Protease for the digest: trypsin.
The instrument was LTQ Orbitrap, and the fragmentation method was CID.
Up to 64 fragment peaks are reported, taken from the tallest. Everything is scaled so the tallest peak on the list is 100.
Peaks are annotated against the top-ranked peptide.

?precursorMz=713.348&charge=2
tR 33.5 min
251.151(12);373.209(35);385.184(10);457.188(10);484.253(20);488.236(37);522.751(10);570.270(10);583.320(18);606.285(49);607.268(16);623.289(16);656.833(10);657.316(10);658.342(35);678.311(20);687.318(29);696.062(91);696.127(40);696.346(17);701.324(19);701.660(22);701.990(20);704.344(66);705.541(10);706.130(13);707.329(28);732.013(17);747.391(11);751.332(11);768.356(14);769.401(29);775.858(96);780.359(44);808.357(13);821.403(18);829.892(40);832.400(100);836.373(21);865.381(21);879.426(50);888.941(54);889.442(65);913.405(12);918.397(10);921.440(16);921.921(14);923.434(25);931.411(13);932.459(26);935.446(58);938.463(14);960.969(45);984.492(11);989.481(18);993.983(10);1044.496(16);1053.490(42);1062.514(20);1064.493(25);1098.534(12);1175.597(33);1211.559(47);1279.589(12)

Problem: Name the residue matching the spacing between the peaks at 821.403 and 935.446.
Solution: A residue mass of 114.043, that of asparagine (N), matches the observed gap of 114.043.

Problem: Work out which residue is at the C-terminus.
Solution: K = lysine.

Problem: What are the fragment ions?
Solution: {"704.344": "precursor-H2O²⁺", "935.446": "y8", "606.285": "y10²⁺", "1211.559": "y10", "1053.490": "b9", "488.236": "y4", "658.342": "y6", "373.209": "y3", "1064.493": "y9", "821.403": "y7", "921.440": "b8-NH3", "768.356": "b6", "938.463": "b8", "808.357": "b7-NH3", "1279.589": "b11", "751.332": "b6-NH3"}

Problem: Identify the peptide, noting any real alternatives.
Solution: LTFENYGLDPEK (0.99)

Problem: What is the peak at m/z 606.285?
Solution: At m/z 606.285 the ion is y10²⁺, which denotes the last 10 residues (FENYGLDPEK), charge 2+.

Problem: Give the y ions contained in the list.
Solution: y3, y4, y6, y7, y8, y9 and y10.